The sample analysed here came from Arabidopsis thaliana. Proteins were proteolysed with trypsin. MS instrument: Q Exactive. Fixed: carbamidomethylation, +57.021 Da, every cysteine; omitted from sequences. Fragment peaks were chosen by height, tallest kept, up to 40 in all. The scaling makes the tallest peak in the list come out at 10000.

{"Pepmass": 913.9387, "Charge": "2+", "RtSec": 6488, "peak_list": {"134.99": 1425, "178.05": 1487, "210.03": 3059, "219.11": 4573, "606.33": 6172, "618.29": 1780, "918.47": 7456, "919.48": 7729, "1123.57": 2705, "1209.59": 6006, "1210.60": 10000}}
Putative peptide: FAADNVSGFPTNPSQFK (highly likely, 90%)
Molecular formula: C83H119N21O26
Monoisotopic mass: 1825.8635 Da
Error: -0.4 ppm
Bonds covered: 4 of 16
Order taken from the database: F1-A2, A3-V6, S7-F9, P10-N12, P13-K17
Matched peaks: 606.33 y5 | 918.47 y8 | 1209.59 y11 | 219.11 b2 | 618.29 b6 | 919.48 y8 13C